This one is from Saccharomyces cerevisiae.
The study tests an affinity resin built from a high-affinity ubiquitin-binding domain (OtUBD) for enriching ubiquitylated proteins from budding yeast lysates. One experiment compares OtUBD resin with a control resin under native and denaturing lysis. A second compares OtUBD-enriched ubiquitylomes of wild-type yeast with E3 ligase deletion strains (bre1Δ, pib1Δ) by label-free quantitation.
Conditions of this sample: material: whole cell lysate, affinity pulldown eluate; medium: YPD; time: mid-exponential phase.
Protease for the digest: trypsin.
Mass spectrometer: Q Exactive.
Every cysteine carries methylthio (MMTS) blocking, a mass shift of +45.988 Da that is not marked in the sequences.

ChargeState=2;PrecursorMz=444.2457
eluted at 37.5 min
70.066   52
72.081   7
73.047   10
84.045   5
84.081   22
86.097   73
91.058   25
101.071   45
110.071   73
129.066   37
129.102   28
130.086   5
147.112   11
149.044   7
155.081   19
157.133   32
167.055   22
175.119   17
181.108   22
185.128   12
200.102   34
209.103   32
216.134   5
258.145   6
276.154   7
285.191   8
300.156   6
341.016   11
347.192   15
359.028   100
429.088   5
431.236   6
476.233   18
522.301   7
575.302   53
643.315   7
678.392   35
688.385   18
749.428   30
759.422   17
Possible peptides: {"GAAIVEAEK": 0.99}
Mods: none
Chemical formula: C38H66N10O14
Calculated monoisotopic mass: 886.4760 Da
Backbone bonds with an ion: 7 of 8
Species: Saccharomyces cerevisiae
Fragment ions: imm(V) 72.08, imm(E-H2O) 84.05, imm(K-NH3) 84.08, imm(L/I) 86.10, a2 101.07, b2 129.07, y1-H2O 129.10, y1-NH3 130.09, y1 147.11, b3 200.10, y2-H2O 258.15, y2 276.15, internal VEA 300.16, y3 347.19, y4 476.23, y5 575.30, y6 688.39, y7 759.42